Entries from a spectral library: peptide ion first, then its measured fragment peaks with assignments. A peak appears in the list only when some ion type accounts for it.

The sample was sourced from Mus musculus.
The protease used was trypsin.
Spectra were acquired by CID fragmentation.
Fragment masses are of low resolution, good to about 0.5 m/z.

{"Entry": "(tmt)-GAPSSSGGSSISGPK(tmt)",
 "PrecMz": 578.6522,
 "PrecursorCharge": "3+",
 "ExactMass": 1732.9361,
 "peaks": {"473.26": [52, "y(2)+"],"474.24": [4, "y(2)+ iso1"],"493.67": [8, "b(10)-H2O++"],"502.77": [5, "b(10)++"],"530.26": [49, "y(3)+"],"531.21": [6, "y(3)+ iso1"],"550.24": [100, "b(11)-H2O++"],"559.32": [67, "b(11)++"],"572.57": [10, "precursor-H2O+++"],"593.84": [10, "b(12)-H2O++"],"602.75": [89, "b(12)++"],"617.25": [63, "y(4)+"],"618.34": [6, "y(4)+ iso1"],"622.31": [66, "b(13)-H2O++"],"631.29": [14, "b(13)++ or y(12)-H2O++"],"730.44": [4, "y(5)+"],"917.23": [2, "b(9)+"]}}
Assignment confidence: confident